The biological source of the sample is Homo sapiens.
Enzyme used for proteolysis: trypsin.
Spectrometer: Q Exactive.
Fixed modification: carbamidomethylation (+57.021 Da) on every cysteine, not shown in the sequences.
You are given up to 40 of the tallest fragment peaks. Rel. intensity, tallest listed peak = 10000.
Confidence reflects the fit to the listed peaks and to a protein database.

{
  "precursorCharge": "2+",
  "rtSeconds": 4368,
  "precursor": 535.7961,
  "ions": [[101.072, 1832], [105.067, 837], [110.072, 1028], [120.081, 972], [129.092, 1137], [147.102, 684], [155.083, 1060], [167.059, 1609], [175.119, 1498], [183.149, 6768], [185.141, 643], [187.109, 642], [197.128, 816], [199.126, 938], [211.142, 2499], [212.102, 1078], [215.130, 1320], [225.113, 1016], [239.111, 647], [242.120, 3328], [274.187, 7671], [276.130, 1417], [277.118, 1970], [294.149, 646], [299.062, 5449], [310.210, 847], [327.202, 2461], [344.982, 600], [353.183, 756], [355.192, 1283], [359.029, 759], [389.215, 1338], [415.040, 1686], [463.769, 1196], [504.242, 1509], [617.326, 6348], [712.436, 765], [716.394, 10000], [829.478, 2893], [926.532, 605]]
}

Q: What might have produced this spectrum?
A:
1. SGPIVLDDVR	secure

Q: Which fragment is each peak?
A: y6 716.394, y2 274.187, y5 617.326, y7 829.478, y4 504.242, y1 175.119, y3 389.215, y8²⁺ 463.769, internal GP 155.083, y8 926.532

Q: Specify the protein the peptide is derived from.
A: Scavenger receptor cysteine-rich domain-containing protein DMBT1 (DMBT1, Q9UGM3), residues 293 to 302.

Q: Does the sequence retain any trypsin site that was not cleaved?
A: No, none.

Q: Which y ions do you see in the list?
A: y1, y2, y3, y4, y5, y6, y7 and y8.